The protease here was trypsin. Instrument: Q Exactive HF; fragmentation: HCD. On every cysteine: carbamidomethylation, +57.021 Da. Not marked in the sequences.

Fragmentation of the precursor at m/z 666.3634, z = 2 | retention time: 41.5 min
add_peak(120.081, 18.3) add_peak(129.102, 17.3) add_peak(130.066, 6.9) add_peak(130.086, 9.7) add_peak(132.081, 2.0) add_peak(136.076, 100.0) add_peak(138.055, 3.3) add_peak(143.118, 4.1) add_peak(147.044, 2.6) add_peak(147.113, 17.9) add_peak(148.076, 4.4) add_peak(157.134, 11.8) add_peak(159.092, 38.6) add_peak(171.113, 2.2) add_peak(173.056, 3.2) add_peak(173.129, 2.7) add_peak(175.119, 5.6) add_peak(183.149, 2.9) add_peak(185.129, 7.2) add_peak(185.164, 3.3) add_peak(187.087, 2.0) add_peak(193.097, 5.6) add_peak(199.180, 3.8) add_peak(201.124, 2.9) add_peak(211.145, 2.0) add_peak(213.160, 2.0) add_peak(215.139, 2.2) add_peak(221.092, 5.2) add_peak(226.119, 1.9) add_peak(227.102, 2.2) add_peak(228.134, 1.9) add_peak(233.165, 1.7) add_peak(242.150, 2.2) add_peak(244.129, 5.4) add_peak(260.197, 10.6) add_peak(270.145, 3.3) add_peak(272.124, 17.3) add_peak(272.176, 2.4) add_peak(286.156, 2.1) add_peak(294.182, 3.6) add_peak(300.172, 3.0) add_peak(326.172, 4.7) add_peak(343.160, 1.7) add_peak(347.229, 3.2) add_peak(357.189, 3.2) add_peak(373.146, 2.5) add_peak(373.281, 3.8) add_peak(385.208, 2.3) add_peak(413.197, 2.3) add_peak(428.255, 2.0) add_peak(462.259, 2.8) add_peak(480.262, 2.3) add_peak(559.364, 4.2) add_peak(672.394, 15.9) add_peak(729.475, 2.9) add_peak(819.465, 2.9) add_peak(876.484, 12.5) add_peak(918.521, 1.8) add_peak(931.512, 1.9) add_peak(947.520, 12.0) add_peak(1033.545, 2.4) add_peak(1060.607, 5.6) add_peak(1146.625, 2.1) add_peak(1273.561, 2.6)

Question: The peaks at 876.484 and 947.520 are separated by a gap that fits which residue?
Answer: gap=71.036; residue=alanine (A); residue mass=71.037

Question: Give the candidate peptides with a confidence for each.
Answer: N[Deamidated]GVLAGFPLDSLK, probability 98%

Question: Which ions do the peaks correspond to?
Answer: 120.08 immonium F | 147.11 y1 | 129.10 y1-18 | 272.12 b3 | 672.39 y6 | 876.48 y8 | 947.52 y9 | 260.20 y2 | 130.09 y1-17 | 1060.61 y10 | 244.13 a3 | 326.17 int. PLD | 173.06 b2 | 347.23 y3 | 819.47 y7 | 462.26 y4 | 385.21 b4 | 242.15 int. LAG

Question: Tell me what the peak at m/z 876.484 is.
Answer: You are looking at y8 at m/z 876.484, which corresponds to the last 8 residues (GFPLDSLK), charge 1+.

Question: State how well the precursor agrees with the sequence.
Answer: The theoretical m/z is 666.3639, which gives an error of -0.8 ppm.

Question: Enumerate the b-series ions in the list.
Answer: b2, b3 and b4.

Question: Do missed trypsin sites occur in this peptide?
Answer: No.